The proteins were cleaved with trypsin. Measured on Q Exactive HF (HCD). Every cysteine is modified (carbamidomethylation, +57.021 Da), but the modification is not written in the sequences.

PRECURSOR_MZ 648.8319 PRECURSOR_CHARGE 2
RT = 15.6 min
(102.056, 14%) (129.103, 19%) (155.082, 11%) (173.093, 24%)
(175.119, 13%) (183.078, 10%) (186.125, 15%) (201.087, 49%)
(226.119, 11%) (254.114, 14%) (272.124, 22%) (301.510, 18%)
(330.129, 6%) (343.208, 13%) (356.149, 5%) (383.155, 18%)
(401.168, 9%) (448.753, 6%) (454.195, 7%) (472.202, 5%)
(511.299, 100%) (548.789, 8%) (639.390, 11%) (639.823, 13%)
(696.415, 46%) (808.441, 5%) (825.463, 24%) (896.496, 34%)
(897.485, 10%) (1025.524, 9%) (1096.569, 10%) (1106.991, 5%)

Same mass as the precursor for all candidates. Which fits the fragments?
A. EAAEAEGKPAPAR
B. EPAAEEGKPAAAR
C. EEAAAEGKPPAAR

The answer is A. In terms of matched b and y ions, the counts are 15 for A, 1 for B and 10 for C.

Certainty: 99%
Explained peaks:
- y5, 511.299
- b2, 201.087
- y7, 696.415
- y9, 896.496
- y8, 825.463
- a2, 173.093
- b3, 272.124
- b4-H2O, 383.155
- internal GK, 186.125
- b3-H2O, 254.114
- a1, 102.056
- precursor-H2O++, 639.823
- y1, 175.119
- y3, 343.208
- y6, 639.390
- b2-H2O, 183.078
- y11, 1096.569
- y10, 1025.524
- b4, 401.168
- y11++, 548.789
- b5-H2O, 454.195
- y9++, 448.753
- internal EAE, 330.129
- y8-NH3, 808.441
- b5, 472.202